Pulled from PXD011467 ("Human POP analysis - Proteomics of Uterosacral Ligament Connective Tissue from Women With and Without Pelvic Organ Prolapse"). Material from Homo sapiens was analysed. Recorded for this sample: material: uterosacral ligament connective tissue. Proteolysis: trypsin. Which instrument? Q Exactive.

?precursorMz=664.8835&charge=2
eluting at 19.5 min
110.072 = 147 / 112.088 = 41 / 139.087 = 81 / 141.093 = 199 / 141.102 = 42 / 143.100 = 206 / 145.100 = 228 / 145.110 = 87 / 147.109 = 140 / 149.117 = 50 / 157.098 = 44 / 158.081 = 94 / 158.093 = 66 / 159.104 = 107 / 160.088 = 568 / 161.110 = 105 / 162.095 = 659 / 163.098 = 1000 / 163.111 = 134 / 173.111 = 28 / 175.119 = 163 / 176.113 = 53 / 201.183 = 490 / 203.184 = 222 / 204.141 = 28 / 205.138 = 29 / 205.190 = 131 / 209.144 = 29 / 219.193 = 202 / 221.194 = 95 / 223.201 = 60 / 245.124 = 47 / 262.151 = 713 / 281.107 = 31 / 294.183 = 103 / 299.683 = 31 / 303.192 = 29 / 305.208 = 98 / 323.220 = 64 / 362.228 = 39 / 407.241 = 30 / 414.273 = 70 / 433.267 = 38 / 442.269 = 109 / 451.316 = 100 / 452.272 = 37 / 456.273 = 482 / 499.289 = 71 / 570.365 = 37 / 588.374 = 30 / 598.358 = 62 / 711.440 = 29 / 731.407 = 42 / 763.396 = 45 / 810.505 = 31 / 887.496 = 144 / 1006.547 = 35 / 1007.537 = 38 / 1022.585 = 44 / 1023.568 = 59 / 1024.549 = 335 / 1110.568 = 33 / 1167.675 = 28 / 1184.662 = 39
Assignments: 110.072: imm H | 112.088: imm R-NH3 | 158.093: y1-NH3 | 175.119: y1 | 245.124: y2-NH3 | 262.151: y2 | 305.208: cleaved tag | 414.273: a1 | 442.269: b1 | 499.289: b2 | 570.365: a3 | 598.358: b3 | 711.440: b4 | 731.407: y7 | 810.505: b5 | 887.496: y9
Sequences that fit: {"(+304.21)-HGVIVAADSR": 0.99}
Modified residues: an iTRAQ 8-plex tag on the N-terminus
Formula: C50[13C]7H97N18[15N]O17
Monoisotopic mass: 1327.7515 Da
Mass error: +0.7 ppm
Intensity explained: 22%
Backbone bonds with an ion: 7 of 9
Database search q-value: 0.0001
Protein: Proteasome subunit beta type-5 (PSMB5, P28074)